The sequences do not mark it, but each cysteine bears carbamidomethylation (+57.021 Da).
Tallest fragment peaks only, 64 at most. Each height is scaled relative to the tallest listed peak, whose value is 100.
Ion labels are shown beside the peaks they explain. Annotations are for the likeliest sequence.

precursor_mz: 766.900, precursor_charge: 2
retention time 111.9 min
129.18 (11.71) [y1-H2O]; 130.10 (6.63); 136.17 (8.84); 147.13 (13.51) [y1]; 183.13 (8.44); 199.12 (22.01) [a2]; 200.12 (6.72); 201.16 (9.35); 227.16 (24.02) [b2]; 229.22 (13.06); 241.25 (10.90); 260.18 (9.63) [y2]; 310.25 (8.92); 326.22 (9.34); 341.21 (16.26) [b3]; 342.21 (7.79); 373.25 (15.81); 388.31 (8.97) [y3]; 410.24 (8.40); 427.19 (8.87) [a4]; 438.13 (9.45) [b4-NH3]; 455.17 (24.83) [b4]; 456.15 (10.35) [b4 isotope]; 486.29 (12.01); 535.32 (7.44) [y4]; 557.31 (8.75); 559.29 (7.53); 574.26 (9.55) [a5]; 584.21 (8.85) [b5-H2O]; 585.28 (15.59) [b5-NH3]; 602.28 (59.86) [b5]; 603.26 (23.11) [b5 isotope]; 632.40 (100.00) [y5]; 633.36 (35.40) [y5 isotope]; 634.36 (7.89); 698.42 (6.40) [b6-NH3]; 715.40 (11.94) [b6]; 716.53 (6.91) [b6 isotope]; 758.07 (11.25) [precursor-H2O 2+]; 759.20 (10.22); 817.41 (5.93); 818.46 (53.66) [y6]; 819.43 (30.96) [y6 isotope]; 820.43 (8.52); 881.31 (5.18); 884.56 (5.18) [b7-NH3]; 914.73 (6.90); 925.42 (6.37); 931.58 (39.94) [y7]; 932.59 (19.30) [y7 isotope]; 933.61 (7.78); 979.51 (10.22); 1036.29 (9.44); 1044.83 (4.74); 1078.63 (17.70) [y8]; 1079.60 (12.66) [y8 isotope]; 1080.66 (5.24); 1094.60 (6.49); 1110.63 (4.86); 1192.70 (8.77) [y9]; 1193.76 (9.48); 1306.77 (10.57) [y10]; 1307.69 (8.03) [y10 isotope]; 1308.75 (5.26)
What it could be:
* (+26)-EANNFLWPFQLK [0.85]
PTMs: an acetaldehyde adduct on the N-terminus | Calculated monoisotopic mass: 1531.7823 Da | Bonds covered: 10 of 11 | Precursor neutral mass: 1531.785 Da | Order not shown by the fragments: E1-A2

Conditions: Source species: Arabidopsis thaliana. Sample details: material: seedlings; time: 10 days old. Proteins were proteolysed with trypsin. What were the spectra measured on? Orbitrap Fusion. The fragment scans are low resolution (about ±0.5 m/z).